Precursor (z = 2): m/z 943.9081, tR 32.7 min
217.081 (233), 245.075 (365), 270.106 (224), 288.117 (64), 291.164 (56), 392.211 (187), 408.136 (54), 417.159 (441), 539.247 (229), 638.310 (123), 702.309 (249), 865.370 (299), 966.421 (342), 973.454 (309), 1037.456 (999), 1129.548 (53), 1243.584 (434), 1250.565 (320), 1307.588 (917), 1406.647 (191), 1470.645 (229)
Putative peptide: ATDEYGGGVATYYM[+15.9949]TSGK
Est. probability: 99%
PTMs: oxidation on M14 | Chemical formula: C81H119N19O31S | Precursor error: -1.3 ppm | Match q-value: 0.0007 | Precursor neutral mass: 1885.802 Da | Order taken from the database: A1-D3, G7-V9, S16-K18
Assignments: 291.164: y3 | 392.211: y4 | 539.247: y5 | 702.309: y6 | 865.370: y7 | 966.421: y8 | 1037.456: y9 | 1250.565: y12 | 1307.588: y13 | 1470.645: y14 | 288.117: b3 | 417.159: b4 | 638.310: y6-CH4SO | 973.454: y9-CH4SO | 1129.548: y11-CH4SO | 1243.584: y13-CH4SO | 1406.647: y14-CH4SO | 270.106: b3-H2O | 217.081: internal TD | 245.075: internal DE | 408.136: internal DEY

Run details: Proteins were subjected to digestion with trypsin. Run on Q Exactive.